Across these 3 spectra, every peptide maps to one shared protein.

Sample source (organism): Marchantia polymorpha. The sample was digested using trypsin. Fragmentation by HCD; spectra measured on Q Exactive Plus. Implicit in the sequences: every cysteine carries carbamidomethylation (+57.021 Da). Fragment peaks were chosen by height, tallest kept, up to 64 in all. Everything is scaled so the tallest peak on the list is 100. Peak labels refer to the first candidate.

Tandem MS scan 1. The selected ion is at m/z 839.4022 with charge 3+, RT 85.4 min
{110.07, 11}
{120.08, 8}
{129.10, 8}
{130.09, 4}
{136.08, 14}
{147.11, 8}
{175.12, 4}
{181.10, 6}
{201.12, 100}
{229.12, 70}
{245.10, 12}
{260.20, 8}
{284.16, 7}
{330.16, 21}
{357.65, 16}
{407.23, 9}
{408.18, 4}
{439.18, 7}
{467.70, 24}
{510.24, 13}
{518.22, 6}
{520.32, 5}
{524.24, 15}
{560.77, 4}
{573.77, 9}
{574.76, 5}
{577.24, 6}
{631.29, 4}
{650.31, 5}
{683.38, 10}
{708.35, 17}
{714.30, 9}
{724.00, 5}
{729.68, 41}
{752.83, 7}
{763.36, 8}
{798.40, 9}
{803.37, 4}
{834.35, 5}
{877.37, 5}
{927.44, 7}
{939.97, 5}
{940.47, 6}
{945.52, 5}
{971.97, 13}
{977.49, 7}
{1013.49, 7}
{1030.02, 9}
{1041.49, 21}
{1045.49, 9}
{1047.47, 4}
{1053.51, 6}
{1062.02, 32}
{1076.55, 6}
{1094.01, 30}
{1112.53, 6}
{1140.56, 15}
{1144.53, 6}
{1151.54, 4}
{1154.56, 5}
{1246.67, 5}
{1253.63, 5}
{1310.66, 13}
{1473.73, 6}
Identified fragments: 147.11 = y1 +K; 260.20 = y2 +I; 407.23 = y3 +M[Oxidation]; 520.32 = y4 +L; 683.38 = y5 +Y; 798.40 = y6 +D; 927.44 = y7 +E; 1041.49 = y8 +N; 1140.56 = y9 +V; 1253.63 = y10 +I; 1310.66 = y11 +G; 1473.73 = y12 +Y; 971.97 = y17^2; 1045.49 = y18^2 +M[Oxidation]; 1094.01 = y19^2 +P; 729.68 = y19^3; 1144.53 = y20^2 +T; 763.36 = y20^3; 229.12 = b2 +DI; 330.16 = b3 +T; 129.10 = y1-H2O; 130.09 = y1-NH3; 977.49 = y8-CH4SO; 1076.55 = y9-CH4SO; 1246.67 = y11-CH4SO; 939.97 = y17-CH4SO^2; 1013.49 = y18-CH4SO^2; 1062.02 = y19-CH4SO^2; 1112.53 = y20-CH4SO^2; 201.12 = a2; 245.10 = int. PM[Oxidation]; 577.24 = int. PM[Oxidation]GGFA; 110.07 = imm(H); 120.08 = imm(F); 136.08 = imm(Y); 940.47 = y17-CH4SO^2+i
Top hit: DITPM[Oxidation]GGFAHYGIVNEDYLM[Oxidation]IK
Assignment confidence: 99%
Alternative assignments: n/a

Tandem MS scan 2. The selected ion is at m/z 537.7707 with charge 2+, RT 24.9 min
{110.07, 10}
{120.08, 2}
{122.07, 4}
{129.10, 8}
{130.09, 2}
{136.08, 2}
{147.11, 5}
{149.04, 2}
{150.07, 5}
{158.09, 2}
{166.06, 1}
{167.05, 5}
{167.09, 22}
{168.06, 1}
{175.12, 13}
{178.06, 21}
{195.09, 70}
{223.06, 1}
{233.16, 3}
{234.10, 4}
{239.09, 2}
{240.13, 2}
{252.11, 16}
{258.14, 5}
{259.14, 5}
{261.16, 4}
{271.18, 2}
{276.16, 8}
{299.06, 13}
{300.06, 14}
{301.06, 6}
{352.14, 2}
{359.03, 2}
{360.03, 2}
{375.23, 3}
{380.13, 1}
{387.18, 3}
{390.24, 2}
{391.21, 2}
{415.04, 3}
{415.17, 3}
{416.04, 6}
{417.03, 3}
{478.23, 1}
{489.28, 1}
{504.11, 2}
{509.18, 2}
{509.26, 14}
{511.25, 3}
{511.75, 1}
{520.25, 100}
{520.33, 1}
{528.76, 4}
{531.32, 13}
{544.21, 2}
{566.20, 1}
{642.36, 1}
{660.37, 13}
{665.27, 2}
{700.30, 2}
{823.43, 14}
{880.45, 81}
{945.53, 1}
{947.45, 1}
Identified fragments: 175.12 = y1 +R; 375.23 = y3 +VT; 531.32 = y5 +GV; 660.37 = y6 +E; 823.43 = y7 +Y; 880.45 = y8 +G; 509.26 = y9^2 +H; 195.09 = b2 +GH; 252.11 = b3 +G; 415.17 = b4 +Y; 544.21 = b5 +E; 700.30 = b7 +GV; 158.09 = y1-NH3; 642.36 = y6-H2O; 234.10 = b3-H2O; 167.09 = a2; 387.18 = a4; 110.07 = imm(H); 136.08 = imm(Y)
Top hit: GHGYEGVVTR
Assignment confidence: 99%
Alternative assignments: n/a

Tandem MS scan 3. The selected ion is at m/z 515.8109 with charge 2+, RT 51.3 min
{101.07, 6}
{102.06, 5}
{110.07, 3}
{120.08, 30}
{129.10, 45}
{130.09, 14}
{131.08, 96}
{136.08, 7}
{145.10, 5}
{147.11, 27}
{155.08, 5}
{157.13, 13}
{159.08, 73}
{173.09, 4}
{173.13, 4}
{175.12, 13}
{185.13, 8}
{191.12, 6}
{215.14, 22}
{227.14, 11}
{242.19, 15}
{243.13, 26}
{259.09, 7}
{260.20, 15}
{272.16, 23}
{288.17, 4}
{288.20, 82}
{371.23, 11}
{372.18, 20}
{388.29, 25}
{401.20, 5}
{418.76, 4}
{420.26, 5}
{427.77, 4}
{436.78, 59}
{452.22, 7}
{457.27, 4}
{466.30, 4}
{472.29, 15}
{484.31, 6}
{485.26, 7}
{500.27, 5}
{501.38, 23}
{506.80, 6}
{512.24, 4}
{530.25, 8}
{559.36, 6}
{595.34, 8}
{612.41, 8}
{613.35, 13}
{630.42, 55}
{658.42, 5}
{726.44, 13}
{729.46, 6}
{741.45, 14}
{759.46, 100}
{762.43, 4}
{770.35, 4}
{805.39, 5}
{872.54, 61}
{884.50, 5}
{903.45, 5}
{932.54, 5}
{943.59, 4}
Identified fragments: 147.11 = y1 +K; 260.20 = y2 +L; 388.29 = y3 +K; 501.38 = y4 +I; 630.42 = y5 +E; 759.46 = y6 +E; 872.54 = y7 +L; 436.78 = y7^2; 943.59 = y8 +A; 472.29 = y8^2; 159.08 = b2 +SA; 272.16 = b3 +L; 401.20 = b4 +E; 530.25 = b5 +E; 884.50 = b8 +IKL; 129.10 = y1-H2O; 130.09 = y1-NH3; 242.19 = y2-H2O; 612.41 = y5-H2O; 741.45 = y6-H2O; 371.23 = y6-H2O^2; 427.77 = y7-H2O^2; 512.24 = b5-H2O; 131.08 = a2; 506.80 = precursor-H2O^2; 157.13 = int. AL-CO; 185.13 = int. AL; 215.14 = int. LE-CO; 243.13 = int. LE; 259.09 = int. EE; 372.18 = int. LEE; 484.31 = int. EIKL; 485.26 = int. LEEI; 500.27 = int. EEIK; 102.06 = imm(E)
Top hit: SALEEIKLK
Assignment confidence: 99%
Alternative assignments: n/a

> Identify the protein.
Ribosomal protein L3 (AXG93_461s1200, A0A176VDP4).

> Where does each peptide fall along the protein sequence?
GHGYEGVVTR (226-235), DITPMGGFAHYGIVNEDYLMIK (308-329), SALEEIKLK (353-361).

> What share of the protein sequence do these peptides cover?
Together they cover 41 out of 389 residues (11%).